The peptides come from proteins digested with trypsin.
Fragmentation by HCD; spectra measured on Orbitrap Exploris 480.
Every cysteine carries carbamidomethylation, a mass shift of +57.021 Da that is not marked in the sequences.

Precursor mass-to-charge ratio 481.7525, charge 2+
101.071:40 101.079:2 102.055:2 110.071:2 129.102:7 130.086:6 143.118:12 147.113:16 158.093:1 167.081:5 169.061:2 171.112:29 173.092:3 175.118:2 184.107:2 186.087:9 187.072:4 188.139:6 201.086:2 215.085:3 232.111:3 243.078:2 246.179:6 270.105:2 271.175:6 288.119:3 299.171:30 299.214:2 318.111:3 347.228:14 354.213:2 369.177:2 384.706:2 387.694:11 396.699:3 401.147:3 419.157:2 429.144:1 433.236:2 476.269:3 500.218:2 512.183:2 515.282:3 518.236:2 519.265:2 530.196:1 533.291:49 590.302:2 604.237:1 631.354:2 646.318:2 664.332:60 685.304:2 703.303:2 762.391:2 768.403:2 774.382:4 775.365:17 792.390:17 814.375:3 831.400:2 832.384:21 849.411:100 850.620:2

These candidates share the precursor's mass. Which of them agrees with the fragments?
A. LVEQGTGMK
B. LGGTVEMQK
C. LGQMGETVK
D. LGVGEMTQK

C fits best.

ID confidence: 99%
Matched peaks:
y8	849.411
y6	664.332
y5	533.291
immonium Q	101.071
b3	299.171
b2	171.112
y8-NH3	832.384
y7	792.390
y7-NH3	775.365
y1	147.113
y3	347.228
a2	143.118
y7-H2O 2+	387.694
internal-GQ	186.087
y1-H2O	129.102
y1-NH3	130.086
y2	246.179
a3	271.175
internal-GE	187.072
y7-H2O	774.382
y5-H2O	515.282
internal-MGE	318.111
y7 2+	396.699
internal-GET	288.119
y4	476.269
immonium E	102.055
y6-H2O	646.318
internal-GE-H2O	169.061
internal-MGET	419.157
y8-H2O	831.400
internal-GET-H2O	270.105
internal-GQ-CO	158.093